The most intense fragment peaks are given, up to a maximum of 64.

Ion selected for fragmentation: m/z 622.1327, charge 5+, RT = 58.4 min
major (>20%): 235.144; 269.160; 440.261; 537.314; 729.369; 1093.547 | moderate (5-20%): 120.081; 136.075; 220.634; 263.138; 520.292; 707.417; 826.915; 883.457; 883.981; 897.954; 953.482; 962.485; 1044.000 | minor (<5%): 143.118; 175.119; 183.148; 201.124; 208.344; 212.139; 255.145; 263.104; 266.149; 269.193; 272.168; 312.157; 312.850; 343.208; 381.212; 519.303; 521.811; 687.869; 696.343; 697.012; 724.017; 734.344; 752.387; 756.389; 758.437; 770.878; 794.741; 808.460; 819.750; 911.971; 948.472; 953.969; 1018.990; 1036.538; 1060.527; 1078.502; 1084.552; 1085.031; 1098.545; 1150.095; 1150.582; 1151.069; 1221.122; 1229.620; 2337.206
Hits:
  VYEGERPLTKDNHLLGTFDLTGIPPAPR (confidence 99%)
Modified residues: none
Molecular formula: C140H220N38O42
Explained intensity: 82%
Backbone bonds with an ion: 15 of 27
Source protein: Endoplasmic reticulum chaperone BiP (HSPA5, P11021)
Position in protein: 465-492
Organism: Homo sapiens
Measured neutral mass: 3105.627 Da
Peaks accounted for:
175.12 y1
272.17 y2
343.21 y3
440.26 y4
220.63 y4++
537.31 y5
269.16 y5++
707.42 y7
808.46 y8
263.14 b2
734.34 b6
826.92 b14++
883.46 b15++
911.97 b16++
962.49 b17++
1093.55 b19++
729.37 b19+++
1150.10 b20++
819.75 b22+++
255.15 y2-NH3
520.29 y5-NH3
953.48 b17-H2O++
1084.55 b19-H2O++
1085.03 b19-NH3++
235.14 a2
263.10 internal FD
266.15 internal PPA
120.08 imm(F)
136.08 imm(Y)

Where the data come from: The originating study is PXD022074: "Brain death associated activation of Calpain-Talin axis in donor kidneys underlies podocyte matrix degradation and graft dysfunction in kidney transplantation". The material is from Homo sapiens. Sample conditions: run type: fraction series; material: kidney cortex biopsy, pooled; fraction: gel slice 10. enzyme=trypsin. The instrument in this experiment was Q Exactive HF.